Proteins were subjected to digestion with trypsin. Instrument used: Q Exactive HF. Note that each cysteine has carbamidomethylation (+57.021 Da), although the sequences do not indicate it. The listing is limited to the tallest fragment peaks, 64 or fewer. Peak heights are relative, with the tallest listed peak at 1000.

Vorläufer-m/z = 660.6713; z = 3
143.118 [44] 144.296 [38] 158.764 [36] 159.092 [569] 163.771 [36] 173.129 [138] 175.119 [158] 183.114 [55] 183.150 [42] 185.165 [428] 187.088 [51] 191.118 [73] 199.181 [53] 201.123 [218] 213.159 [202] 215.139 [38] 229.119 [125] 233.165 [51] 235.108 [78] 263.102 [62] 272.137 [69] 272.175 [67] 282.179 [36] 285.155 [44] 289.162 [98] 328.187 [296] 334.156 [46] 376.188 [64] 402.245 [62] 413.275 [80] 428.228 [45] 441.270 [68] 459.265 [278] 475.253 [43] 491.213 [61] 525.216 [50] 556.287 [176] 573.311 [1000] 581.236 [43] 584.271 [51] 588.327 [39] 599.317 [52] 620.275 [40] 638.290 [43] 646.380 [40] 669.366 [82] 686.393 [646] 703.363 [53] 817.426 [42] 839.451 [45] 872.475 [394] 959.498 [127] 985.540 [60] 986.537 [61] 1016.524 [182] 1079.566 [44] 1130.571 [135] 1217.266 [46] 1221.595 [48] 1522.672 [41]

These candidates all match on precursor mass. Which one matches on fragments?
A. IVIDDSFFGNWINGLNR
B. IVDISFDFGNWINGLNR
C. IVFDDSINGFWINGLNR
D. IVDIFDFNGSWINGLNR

The peptide is IVDIFDFNGSWINGLNR (D). The number of matched b and y ions is 10 for A, 10 for B, 9 for C and 14 for D.

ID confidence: near certain
Marked peaks:
- 159.092: imm(W)
- 175.119: y1
- 185.165: a2
- 201.123: int. DI-CO
- 213.159: b2
- 229.119: int. DI
- 235.108: int. FD-CO
- 263.102: int. FD
- 272.137: y2-NH3
- 285.155: int. ING
- 289.162: y2
- 328.187: b3
- 376.188: int. DIF
- 402.245: y3
- 413.275: a4
- 428.228: y7-NH3++
- 441.270: b4
- 459.265: y4
- 475.253: int. VDIF
- 491.213: int. DIFD
- 556.287: y5-NH3
- 573.311: y5
- 669.366: y6-NH3
- 686.393: y6
- 703.363: b6
- 872.475: y7
- 959.498: y8
- 1016.524: y9
- 1130.571: y10